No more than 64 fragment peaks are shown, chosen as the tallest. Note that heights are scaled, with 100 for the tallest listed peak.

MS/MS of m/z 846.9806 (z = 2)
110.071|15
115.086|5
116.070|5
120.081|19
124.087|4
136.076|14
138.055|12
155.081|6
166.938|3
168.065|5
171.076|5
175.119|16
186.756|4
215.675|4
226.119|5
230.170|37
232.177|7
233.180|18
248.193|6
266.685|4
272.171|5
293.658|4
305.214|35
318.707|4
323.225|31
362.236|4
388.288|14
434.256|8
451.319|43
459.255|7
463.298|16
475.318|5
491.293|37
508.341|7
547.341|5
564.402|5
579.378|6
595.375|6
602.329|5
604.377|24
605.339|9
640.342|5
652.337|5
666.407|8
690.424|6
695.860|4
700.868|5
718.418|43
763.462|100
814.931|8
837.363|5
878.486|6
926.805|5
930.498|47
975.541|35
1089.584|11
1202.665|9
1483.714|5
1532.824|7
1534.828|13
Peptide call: (tmtpro)-WLNPDPSQK(tmtpro)
Match probability: 99%
Modified residues: a TMTpro tag on the N-terminus and a TMTpro tag on K9; Formula: C65[13C]14H123N15[15N]4O21; Precursor error: -1.5 ppm; Explained intensity: 53%; Backbone bonds with an ion: 8 of 8; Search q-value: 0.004; Species: Homo sapiens; Observed mass: 1691.947 Da; Peptide ends: one end was not made by the enzyme; Order taken from the database: none
Explained peaks:
intact tag	305.214
y1	451.319
a1	463.298
b1	491.293
y2	579.378
b2	604.377
y3	666.407
a3	690.424
b3	718.418
y4	763.462
y5	878.486
b5	930.498
y6	975.541
y7	1089.584
y8	1202.665

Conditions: Sample species: Homo sapiens. The sample was digested using trypsin. Mass spectrometer Orbitrap Exploris 480, fragmentation HCD.